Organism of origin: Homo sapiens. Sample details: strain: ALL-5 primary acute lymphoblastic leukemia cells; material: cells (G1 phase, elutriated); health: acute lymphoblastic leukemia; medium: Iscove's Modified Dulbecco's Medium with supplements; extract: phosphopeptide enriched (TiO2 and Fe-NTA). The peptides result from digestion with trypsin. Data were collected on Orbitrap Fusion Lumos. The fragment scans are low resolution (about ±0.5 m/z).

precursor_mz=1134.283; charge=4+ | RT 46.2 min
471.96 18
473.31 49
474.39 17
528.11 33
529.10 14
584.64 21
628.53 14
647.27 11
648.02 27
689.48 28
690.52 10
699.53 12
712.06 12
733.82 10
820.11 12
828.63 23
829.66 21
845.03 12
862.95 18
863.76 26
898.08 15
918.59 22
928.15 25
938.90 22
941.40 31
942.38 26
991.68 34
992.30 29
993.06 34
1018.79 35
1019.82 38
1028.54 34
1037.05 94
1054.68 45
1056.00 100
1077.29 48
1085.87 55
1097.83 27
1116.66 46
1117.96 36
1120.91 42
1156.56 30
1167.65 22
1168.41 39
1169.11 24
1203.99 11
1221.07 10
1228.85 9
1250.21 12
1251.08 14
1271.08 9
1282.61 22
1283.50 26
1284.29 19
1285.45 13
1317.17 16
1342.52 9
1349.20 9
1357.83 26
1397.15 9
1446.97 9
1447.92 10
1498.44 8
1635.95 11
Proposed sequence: (+229.16)-LLTAAELLLDYDT(+79.97)GS(+79.97)EEAEEGAESSQEPVAHTVSEPK(+229.16)
ID confidence: 50%
Close rivals: (+229.16)-LLTAAELLLDY(+79.97)DTGS(+79.97)EEAEEGAESSQEPVAHTVSEPK(+229.16) (30%); (+229.16)-LLTAAELLLDY(+79.97)DT(+79.97)GSEEAEEGAESSQEPVAHTVSEPK(+229.16) (5%)
Too few site-determining ions to place the modification firmly.
Source protein: SAM and SH3 domain-containing protein 3 (SASH3, O75995); Residues: 306-342; Protein's organism: Homo sapiens; Precursor neutral mass: 4533.103 Da
Identified fragments for the leading candidate:
1056.00  y18^2+
473.31  y2
1054.68  b8
1120.91  y19^2+
991.68  y17^2+
941.40  b7
1156.56  y20^2+
992.30  y25^3+
689.48  y4
1097.83  y8
828.63  b6
1282.61  b10
1167.65  b9
862.95  y14^2+
474.39  y2 13C
628.53  b4
712.06  y11^2+
699.53  b5
690.52  y4 13C
1221.07  y21^2+
1397.15  y24^2+